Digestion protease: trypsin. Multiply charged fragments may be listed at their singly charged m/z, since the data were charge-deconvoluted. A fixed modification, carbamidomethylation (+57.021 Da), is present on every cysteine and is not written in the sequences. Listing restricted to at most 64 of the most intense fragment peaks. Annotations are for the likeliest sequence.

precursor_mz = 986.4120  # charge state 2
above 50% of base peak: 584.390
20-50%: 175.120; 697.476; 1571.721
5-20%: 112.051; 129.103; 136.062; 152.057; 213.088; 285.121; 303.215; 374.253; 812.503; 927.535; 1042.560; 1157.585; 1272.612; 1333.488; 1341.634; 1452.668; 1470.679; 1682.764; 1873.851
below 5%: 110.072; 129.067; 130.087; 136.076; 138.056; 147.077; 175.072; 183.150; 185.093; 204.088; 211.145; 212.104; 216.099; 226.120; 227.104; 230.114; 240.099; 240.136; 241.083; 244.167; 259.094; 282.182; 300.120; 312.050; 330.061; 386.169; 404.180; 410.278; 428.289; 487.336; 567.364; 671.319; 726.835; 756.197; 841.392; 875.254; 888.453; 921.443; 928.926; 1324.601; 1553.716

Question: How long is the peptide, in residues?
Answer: The peptide has 17 residues.

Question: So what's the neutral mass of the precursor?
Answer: Evaluating 2 × (m/z − 1.00728) gives 1970.809 Da.

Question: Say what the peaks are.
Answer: y(1) +R 175.120 | y(2) +K 303.215 | y(3) +A 374.253 | y(4) +L 487.336 | y(5) +P 584.390 | y(6) +I 697.476 | y(7) +D 812.503 | y(8) +D 927.535 | y(9) +D 1042.560 | y(10) +D 1157.585 | y(11) +D 1272.612 | b(2) +SS 175.072 | b(4) +QT 404.180 | y(5)-NH3 567.364 | y(12)-H3PO4 1341.634 | y(12)-H3PO4++ 671.319 | y(13)-H3PO4 1470.679 | y(14)-H3PO4 1571.721 | b(3)-H2O 285.121 | b(4)-H2O 386.169 | a(2) 147.077 | IP-CO internal 183.150 | IP internal 211.145 | QT-H2O internal 212.104 | SQ internal 216.099 | QT internal 230.114 | PLA internal 282.182 | PLAK internal 410.278

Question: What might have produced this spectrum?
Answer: SSQTES(ph)DDDDDIPLAKR, 99%

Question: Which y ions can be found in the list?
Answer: y1, y2, y3, y4, y5, y6, y7, y8, y9, y10 and y11.

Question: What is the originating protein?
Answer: DNA topoisomerase I (A0A913X6S7), residues 125 to 141; number of other genes with the same peptide: 3.

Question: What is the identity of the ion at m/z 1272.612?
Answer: Ion: y(11). m/z: 1272.612. Corresponds to the last 11 residues (DDDDDIPLAKR), charge 1+.

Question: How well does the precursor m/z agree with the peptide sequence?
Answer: The calculated m/z equals 986.4126; accordingly, the error equals -0.6 ppm.